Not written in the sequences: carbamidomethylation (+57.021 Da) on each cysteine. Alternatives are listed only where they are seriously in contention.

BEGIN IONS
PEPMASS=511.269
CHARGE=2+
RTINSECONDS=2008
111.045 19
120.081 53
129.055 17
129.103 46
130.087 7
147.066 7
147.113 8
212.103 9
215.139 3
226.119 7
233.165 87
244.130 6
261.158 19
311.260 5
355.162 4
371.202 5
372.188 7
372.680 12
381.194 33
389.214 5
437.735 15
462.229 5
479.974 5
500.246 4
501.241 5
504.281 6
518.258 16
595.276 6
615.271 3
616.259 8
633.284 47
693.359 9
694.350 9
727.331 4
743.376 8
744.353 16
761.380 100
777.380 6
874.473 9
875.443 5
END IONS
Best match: FIKDEQNK (prob. 99%)
Mods: none | Monoisotopic mass: 1020.5240 Da | Bonds covered: 7 of 7 | Precursor neutral mass: 1020.523 Da | Order not fixed by the main ion series: none
Marked peaks:
mz,ion
120.081,imm F
129.103,y_1-H2O
130.087,y_1-NH3
147.113,y_1
233.165,a_2
244.130,y_2-NH3
261.158,b_2
371.202,y_3-H2O
372.188,y_3-NH3
372.680,b_6-NH3++
381.194,b_6++
389.214,y_3
437.735,y_7++
500.246,y_4-H2O
504.281,b_4
518.258,y_4
615.271,y_5-H2O
616.259,y_5-NH3
633.284,y_5
743.376,b_6-H2O
744.353,b_6-NH3
761.380,b_6

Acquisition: The sample was taken from Homo sapiens. Fragmentation method: HCD.